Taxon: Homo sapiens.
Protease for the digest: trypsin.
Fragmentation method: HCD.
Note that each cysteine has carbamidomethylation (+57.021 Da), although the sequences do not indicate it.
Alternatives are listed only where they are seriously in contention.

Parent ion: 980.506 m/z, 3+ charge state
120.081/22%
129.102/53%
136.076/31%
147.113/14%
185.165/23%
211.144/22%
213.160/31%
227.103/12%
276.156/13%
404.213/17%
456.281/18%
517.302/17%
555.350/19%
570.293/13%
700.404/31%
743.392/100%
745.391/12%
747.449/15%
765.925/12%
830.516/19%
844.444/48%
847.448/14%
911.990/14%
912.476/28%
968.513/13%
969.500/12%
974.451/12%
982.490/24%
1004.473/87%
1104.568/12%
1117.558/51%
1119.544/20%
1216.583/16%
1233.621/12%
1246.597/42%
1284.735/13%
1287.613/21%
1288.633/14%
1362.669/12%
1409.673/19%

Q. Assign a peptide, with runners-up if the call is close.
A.
  VLKDVKFPLMLDMYELCTPELQEK 99%

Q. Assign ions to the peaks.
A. y1 147.11 | y2 276.16 | y3 404.21 | y4 517.30 | y6 743.39 | y7 844.44 | y8 1004.47 | y9 1117.56 | y10 1246.60 | y11 1409.67 | b2 213.16 | b4 456.28 | b5 555.35 | b7 830.52 | b12++ 700.40 | b13++ 765.93 | b14++ 847.45 | b15++ 911.99 | b16++ 968.51 | y1-H2O 129.10 | y20-H2O++ 1233.62 | a2 185.17 | internal-PL 211.14 | internal-PE 227.10 | internal-PLMLD 570.29 | F immonium 120.08 | Y immonium 136.08

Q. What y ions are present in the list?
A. y1, y2, y3, y4, y6, y7, y8, y9, y10 and y11.